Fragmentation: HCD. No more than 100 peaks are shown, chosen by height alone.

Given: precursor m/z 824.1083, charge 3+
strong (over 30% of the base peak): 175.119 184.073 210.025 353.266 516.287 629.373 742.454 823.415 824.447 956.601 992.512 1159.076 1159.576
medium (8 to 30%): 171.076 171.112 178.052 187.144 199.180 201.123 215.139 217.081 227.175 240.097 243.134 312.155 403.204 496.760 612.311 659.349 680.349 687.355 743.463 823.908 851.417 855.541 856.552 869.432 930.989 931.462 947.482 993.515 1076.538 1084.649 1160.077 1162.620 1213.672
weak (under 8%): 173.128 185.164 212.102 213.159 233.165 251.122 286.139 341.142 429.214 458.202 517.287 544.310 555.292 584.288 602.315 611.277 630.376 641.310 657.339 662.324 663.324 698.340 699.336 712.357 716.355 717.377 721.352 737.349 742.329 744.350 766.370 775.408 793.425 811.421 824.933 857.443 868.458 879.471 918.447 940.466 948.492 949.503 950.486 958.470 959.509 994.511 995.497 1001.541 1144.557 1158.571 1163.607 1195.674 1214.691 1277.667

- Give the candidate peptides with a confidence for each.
  ESLASDLLEWIEQTIIILNNR (99%)

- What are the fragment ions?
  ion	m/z
y6	742.454
y5	629.373
y8	956.601
y1	175.119
y4	516.287
y10	1213.672
y3	403.204
y7	855.541
y6 13C	743.463
y9	1084.649
b3-H2O	312.155
y20-NH3++	1162.620
y7 13C	856.552
b2	217.081
b9	958.470
y4 13C	517.287
b7-H2O	698.340
b8-H2O	811.421
b7	716.355
b9-H2O	940.466
y5 13C	630.376
b10	1144.557
y10-H2O	1195.674
int. LEW	429.214